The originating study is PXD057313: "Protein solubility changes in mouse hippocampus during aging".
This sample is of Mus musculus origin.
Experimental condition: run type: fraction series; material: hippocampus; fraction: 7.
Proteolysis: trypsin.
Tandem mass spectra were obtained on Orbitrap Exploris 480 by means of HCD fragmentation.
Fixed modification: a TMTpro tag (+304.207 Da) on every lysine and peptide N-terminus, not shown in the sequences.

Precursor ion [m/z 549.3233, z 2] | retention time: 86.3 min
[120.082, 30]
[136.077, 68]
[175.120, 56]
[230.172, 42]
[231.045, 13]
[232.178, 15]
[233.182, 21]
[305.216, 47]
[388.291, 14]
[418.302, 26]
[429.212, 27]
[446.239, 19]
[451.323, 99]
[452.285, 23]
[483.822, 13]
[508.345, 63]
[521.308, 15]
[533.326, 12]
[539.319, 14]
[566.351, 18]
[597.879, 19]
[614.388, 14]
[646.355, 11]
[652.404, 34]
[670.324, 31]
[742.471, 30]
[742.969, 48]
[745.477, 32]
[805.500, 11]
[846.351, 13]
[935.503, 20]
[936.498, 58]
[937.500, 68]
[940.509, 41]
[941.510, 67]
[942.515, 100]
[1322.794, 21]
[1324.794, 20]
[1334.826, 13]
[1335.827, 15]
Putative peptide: FSLPSSR [95%]
Modifications: only the fixed ones
Elemental formula: C43[13C]7H81N11[15N]2O14
Theoretical neutral mass: 1096.6201 Da
Precursor mass error: +10.8 ppm
Share of listed intensity explained: 21%
Bonds covered: 4 of 6
Precursor neutral mass: 1096.632 Da
Order taken from the database: P4-S6
Assignments: {"Imm-F": 120.082, "y1": 175.120, "intact tag": 305.216, "y4-NH3": 429.212, "y4": 446.239, "b1": 452.285, "b2-H2O": 521.308, "b2": 539.319, "y6": 646.355, "b3": 652.404}